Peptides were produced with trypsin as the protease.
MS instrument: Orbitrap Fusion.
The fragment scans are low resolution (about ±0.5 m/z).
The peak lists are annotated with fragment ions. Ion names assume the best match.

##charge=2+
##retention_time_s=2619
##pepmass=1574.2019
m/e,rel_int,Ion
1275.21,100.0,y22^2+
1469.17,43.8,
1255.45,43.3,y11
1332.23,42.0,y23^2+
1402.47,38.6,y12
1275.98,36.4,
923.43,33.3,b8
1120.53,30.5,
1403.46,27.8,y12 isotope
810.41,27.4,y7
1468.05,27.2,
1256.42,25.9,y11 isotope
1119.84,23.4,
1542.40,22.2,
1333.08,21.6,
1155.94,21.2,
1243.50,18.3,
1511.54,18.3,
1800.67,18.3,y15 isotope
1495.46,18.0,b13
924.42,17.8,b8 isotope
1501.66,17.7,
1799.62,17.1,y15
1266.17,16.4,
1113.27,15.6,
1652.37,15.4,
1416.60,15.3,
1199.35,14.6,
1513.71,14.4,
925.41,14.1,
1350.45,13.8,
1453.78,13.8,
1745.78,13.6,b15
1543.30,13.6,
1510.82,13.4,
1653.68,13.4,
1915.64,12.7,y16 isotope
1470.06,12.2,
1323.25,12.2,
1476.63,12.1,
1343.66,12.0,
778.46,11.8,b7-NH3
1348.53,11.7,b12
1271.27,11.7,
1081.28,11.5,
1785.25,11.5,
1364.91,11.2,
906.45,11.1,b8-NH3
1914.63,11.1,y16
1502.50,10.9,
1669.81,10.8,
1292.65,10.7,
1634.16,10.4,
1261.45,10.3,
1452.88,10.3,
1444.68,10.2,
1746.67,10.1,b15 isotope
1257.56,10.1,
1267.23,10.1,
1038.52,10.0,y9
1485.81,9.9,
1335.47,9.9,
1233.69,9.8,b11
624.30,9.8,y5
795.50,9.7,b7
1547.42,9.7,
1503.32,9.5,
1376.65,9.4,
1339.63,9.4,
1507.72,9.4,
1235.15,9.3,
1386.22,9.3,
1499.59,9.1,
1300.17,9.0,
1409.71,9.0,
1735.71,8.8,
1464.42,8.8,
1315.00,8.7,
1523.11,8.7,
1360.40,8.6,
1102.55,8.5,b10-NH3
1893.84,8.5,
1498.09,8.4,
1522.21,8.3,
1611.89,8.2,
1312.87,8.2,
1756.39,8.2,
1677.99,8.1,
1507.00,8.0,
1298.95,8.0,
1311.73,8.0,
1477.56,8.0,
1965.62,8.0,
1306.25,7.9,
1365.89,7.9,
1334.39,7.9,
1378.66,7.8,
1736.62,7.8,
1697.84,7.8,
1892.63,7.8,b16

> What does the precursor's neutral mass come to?
A neutral mass of 3146.389 Da follows from (m/z − 1.00728) × 2.

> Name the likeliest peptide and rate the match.
ELLENPVQPVNDM(ox)SYFGC(cam)LDSVM(ox)ENSK (high, 99%)

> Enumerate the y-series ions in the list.
y5, y7, y9, y11, y12, y15, y16, y22 and y23.